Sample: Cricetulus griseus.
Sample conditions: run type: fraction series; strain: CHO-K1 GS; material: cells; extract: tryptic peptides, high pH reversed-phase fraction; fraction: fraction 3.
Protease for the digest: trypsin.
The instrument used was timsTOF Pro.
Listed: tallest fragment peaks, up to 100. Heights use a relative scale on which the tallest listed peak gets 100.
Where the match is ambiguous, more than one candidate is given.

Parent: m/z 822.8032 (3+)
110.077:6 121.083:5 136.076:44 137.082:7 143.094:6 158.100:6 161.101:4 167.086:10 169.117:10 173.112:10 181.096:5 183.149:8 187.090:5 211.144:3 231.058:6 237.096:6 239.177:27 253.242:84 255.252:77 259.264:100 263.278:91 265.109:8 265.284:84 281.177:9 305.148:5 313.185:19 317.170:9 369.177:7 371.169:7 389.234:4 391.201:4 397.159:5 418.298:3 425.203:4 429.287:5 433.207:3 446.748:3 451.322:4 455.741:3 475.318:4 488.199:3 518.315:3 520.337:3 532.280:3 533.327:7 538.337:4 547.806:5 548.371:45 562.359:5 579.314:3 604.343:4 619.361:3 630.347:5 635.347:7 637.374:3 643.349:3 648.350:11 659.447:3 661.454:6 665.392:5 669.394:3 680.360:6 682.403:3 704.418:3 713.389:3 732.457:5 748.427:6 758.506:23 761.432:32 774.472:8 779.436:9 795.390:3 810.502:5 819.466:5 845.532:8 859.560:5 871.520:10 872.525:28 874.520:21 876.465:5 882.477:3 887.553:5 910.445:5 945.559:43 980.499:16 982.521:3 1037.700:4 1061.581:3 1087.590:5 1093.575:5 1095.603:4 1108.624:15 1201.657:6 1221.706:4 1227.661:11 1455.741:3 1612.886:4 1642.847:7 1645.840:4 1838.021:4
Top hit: [TMTpro]-LDDLLAYLPSSDTPLPK[TMTpro]
P(correct): 99%
Alternatives: none
Mods: a TMTpro tag on the N-terminus and a TMTpro tag on K17; Molecular formula: C101[13C]14H186N20[15N]4O34; Calculated mass: 2465.3914 Da; Error: -1.5 ppm; Matched intensity: 23%; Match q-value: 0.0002
Fragment matches:
451.322,y1 +K[TMTpro]
548.371,y2 +P
661.454,y3 +L
758.506,y4 +P
859.560,y5 +T
418.298,b1 +[TMTpro]-L
533.327,b2 +D
648.350,b3 +D
761.432,b4 +L
874.520,b5 +L
945.559,b6 +A
1108.624,b7 +Y
1221.706,b8 +L
630.347,b3-18
488.199,PSSDT internal
136.076,imm(Y)